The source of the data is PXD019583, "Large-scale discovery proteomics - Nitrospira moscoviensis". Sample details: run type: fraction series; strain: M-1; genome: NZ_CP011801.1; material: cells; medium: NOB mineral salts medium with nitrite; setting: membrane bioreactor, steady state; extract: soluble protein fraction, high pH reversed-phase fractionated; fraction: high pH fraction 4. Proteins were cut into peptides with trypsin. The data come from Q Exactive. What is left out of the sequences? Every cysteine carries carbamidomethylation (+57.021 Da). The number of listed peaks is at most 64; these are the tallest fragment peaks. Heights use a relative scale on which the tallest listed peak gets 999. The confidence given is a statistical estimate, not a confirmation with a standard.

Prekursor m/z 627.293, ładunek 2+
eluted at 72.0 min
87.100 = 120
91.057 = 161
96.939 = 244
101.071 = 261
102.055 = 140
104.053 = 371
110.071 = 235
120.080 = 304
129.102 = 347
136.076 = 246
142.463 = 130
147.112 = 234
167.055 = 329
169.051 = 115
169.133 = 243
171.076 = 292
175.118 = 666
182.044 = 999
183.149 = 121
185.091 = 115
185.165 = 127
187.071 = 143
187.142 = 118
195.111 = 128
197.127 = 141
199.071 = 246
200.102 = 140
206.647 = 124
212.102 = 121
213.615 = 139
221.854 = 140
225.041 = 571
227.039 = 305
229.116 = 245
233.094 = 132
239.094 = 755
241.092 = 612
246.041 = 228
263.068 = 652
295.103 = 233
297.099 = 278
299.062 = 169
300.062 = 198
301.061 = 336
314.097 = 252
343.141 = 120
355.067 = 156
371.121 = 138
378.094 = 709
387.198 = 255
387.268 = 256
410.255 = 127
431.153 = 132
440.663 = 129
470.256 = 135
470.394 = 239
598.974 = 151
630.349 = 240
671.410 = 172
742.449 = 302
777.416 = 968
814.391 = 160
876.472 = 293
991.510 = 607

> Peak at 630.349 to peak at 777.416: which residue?
Observed difference: 147.067. Matching residue: phenylalanine (F). Residue mass: 147.068.

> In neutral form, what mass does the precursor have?
Using (m/z − 1.00728) × 2, the mass is 1252.571 Da.

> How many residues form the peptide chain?
It has 10 residues.

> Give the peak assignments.
175.118 [y1]; 387.268 [y3]; 630.349 [y5]; 777.416 [y6]; 991.510 [y8]; 263.068 [b2]; 378.094 [b3]; 199.071 [b2-64]; 314.097 [b3-64]; 101.071 [imm(Q)]; 104.053 [imm(M)]; 120.080 [imm(F)]

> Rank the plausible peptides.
{"DM(ox)DVFQDLVR": "99%"}

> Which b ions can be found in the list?
b2 and b3.